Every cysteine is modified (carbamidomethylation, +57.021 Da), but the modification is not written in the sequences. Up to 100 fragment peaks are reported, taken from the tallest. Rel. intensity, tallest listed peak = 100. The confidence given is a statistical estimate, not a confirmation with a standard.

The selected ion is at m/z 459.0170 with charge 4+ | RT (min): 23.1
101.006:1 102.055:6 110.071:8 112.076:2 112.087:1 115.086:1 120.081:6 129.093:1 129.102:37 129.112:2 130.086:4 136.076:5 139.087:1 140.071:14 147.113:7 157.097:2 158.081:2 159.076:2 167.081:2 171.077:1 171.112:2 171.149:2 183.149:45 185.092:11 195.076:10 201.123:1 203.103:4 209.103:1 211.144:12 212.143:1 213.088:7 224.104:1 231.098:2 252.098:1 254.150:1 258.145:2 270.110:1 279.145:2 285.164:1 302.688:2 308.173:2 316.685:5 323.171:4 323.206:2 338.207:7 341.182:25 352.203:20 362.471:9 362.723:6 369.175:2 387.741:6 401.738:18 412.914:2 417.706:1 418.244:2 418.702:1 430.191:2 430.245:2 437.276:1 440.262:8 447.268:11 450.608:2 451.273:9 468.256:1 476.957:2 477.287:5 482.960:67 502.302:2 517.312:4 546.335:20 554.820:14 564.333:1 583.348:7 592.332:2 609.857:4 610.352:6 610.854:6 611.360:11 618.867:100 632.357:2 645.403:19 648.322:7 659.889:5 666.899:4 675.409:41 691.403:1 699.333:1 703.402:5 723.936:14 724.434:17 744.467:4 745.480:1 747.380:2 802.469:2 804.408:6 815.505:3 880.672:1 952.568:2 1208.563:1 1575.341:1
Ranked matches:
  ETGVPIAGRHAVVVGRSK [0.99]
Modified residues: none; Elemental formula: C79H137N27O23; Monoisotopic mass: 1832.0381 Da; Matched intensity: 64%; Bonds covered: 12 of 17; Protein's organism: Homo sapiens
Assigned peaks:
ion	m/z
y12++	618.867
y14+++	482.960
internal PI-CO	183.149
y13++	675.409
y1-H2O	129.102
y5	546.335
y6	645.403
y14++ 13C	724.434
y14++	723.936
internal PI	211.144
y4	447.268
immonium H	110.071
y1	147.113
b2-H2O	213.088
y11++	583.348
a1	102.055
y12-NH3++ 13C	610.854
y12-NH3++	610.352
y7	744.467
y1-NH3	130.086
a2	203.103
y13-NH3++	666.899
y12-H2O++	609.857
y8	815.505
y6++	323.206
y12+++	412.914
y9	952.568
internal AV	171.112
internal TG	159.076
internal GV	157.097
immonium R	129.112
y13+++	450.608
b4-H2O	369.175
internal TGV	258.145
b2	231.098
internal HAV	308.173
internal HA	209.103
b3-H2O	270.110
internal AGR	285.164
immonium R-NH3	112.087
internal GVP	254.150

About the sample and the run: The sample was taken from Homo sapiens. Sample details: method: Q Exactive, LC-MS/MS. The digestion used trypsin. Which fragmentation method? HCD.